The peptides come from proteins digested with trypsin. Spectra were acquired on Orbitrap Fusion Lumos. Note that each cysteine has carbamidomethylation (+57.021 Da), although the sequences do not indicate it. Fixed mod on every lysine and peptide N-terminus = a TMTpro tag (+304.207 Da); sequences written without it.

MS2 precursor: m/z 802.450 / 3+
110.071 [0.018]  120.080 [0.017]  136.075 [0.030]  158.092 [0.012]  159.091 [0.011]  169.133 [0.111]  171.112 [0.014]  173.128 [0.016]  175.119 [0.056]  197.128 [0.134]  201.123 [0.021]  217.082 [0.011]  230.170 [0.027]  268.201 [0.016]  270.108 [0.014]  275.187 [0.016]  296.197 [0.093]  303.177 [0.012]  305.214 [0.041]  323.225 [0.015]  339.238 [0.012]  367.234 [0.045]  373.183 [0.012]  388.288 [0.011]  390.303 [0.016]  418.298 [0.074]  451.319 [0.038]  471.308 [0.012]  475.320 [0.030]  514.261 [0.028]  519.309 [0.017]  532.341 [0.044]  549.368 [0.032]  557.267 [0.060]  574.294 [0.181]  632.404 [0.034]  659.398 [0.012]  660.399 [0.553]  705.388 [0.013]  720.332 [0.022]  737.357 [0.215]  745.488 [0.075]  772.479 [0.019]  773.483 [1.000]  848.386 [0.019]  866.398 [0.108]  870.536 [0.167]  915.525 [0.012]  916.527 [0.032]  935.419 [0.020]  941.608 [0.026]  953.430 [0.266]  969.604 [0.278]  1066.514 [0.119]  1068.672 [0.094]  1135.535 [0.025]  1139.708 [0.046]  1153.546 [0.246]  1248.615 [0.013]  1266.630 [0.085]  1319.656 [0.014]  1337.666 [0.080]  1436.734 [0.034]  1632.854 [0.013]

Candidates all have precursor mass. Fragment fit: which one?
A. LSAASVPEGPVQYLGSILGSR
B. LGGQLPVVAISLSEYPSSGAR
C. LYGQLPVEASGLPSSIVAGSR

B, namely LGGQLPVVAISLSEYPSSGAR.

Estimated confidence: near certain, 99%
What each peak is: imm Y at 136.075; y_1-NH3 at 158.092; int(PV-CO) at 169.133; int(VA) at 171.112; int(IS-CO) at 173.128; y_1 at 175.119; int(PV) at 197.128; int(IS) at 201.123; int(SE) at 217.082; int(PVV) at 296.197; y_3 at 303.177; cleaved tag at 305.214; int(PVVA) at 367.234; y_4-NH3 at 373.183; a_1 at 390.303; b_1 at 418.298; b_2 at 475.320; b_3 at 532.341; y_6-NH3 at 557.267; y_6 at 574.294; a_4 at 632.404; b_4 at 660.399; y_7-NH3 at 720.332; y_7 at 737.357; a_5 at 745.488; b_5 at 773.483; y_8-H2O at 848.386; y_8 at 866.398; b_6 at 870.536; y_9-H2O at 935.419; a_7 at 941.608; y_9 at 953.430; b_7 at 969.604; y_10 at 1066.514; b_8 at 1068.672; y_11-H2O at 1135.535; b_9 at 1139.708; y_11 at 1153.546; y_12-H2O at 1248.615; y_12 at 1266.630; y_13-H2O at 1319.656; y_13 at 1337.666; y_14 at 1436.734; y_16 at 1632.854